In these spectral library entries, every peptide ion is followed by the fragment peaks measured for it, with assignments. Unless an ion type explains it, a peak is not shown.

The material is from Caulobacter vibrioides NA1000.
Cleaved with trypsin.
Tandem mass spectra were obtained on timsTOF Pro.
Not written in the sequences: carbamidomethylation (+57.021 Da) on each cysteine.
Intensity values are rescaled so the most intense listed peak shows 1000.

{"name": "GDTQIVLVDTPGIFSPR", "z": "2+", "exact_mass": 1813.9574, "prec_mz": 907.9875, "peak_list": [[359.200, 64, "y3"], [402.159, 70, "b4"], [487.247, 138, "a5"], [498.216, 146, "b5-NH3"], [506.272, 142, "y4"], [515.245, 561, "b5"], [535.788, 84, "y10-H2O++"], [596.304, 172, "b6-H2O"], [597.285, 160, "b6-NH3"], [614.313, 623, "b6"], [709.392, 67, "b7-H2O"], [727.396, 715, "b7"], [773.423, 568, "y7"], [808.462, 79, "b8-H2O"], [826.467, 335, "b8"], [874.466, 179, "y8"], [989.497, 1000, "y9"], [1042.542, 134, "b10"], [1088.569, 622, "y10"], [1201.660, 604, "y11"], [1300.736, 127, "y12"], [1814.963, 230, "prec"]]}
ID confidence: high, 99%

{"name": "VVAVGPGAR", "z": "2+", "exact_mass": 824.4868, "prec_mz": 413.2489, "peak_list": [[270.178, 32, "b3"], [283.137, 13, "int(GPGA)"], [303.176, 11, "y3"], [383.201, 74, "y4-NH3"], [400.228, 80, "y4"], [440.223, 102, "y5-NH3"], [457.249, 361, "y5"], [556.319, 261, "y6"], [610.328, 24, "y7-NH3"], [627.355, 1000, "y7"], [726.425, 127, "y8"]]}
ID confidence: high, 99%

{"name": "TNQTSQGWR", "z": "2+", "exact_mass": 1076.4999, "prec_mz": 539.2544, "peak_list": [[418.216, 170, "y3"], [431.710, 110, "y7++"], [530.754, 123, "prec-NH3++"], [633.312, 580, "y5"], [734.357, 1000, "y6"], [862.416, 969, "y7"], [976.464, 101, "y8"]]}
ID confidence: high, 99%

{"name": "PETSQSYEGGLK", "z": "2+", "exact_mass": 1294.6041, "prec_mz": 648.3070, "peak_list": [[227.102, 16, "b2"], [328.147, 20, "b3"], [374.240, 27, "y4"], [397.175, 17, "b4-H2O"], [415.184, 16, "b4"], [525.239, 11, "b5-H2O"], [630.272, 13, "b6"], [666.341, 34, "y6"], [753.373, 30, "y7"], [881.438, 33, "y8"], [968.460, 65, "y9"], [1069.519, 125, "y10"], [1198.554, 31, "y11"], [1295.609, 1000, "prec"]]}
ID confidence: high, 99%

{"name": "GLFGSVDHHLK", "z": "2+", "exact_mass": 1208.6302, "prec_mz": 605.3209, "peak_list": [[390.148, 41, "int(DHH)"], [397.254, 214, "y3"], [503.235, 39, "int(DHHL)"], [532.268, 38, "b10++"], [534.315, 130, "y4"], [596.319, 39, "prec-H2O++"], [649.341, 235, "y5"], [748.416, 123, "y6"], [835.441, 240, "y7"], [874.452, 53, "y8-H2O"], [892.462, 469, "y8"], [1021.521, 176, "y9-H2O"], [1039.529, 1000, "y9"], [1209.633, 868, "prec"]]}
ID confidence: high, 99%